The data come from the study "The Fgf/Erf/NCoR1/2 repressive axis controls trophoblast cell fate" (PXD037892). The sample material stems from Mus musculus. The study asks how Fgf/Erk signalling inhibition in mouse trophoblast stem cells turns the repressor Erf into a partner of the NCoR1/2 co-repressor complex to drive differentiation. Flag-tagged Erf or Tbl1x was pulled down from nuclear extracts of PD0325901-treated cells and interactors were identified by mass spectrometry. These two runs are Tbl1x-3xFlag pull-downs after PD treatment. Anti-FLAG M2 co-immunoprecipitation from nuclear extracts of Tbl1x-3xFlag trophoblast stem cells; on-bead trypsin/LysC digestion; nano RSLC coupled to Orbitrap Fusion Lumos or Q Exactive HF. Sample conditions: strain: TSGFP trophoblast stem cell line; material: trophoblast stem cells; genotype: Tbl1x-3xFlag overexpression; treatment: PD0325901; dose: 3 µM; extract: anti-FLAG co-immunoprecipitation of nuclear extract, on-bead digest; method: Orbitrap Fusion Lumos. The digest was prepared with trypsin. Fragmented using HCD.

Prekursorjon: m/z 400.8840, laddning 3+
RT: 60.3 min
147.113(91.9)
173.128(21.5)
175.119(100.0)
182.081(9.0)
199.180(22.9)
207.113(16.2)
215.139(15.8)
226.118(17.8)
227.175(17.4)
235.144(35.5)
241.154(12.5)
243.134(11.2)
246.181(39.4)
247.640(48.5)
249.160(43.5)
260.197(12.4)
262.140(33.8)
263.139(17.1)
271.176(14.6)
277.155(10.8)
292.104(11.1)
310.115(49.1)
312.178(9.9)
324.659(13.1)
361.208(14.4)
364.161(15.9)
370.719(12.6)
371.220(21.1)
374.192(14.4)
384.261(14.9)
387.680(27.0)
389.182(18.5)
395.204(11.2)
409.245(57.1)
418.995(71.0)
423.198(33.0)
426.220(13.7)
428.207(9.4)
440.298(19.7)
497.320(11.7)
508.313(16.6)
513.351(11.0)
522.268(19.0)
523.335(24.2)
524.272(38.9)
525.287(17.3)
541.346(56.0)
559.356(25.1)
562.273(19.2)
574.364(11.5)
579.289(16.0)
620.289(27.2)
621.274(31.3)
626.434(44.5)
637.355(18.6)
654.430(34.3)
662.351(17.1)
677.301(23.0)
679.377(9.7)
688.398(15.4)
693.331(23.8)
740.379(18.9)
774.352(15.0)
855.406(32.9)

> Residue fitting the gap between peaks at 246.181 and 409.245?
A difference of 163.064 is observed; it matches tyrosine (Y), residue mass 163.063.

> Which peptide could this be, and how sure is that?
GDHLVGNVYVK (confident)

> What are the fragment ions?
147.113  y1
246.181  y2
292.104  b3-H2O
310.115  b3
395.204  p-NH3+++
409.245  y3
423.198  b4
508.313  y4
522.268  b5
579.289  b6
662.351  y6-NH3
679.377  y6
693.331  b7

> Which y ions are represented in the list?
y1, y2, y3, y4 and y6.

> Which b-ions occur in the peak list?
b3, b4, b5, b6 and b7.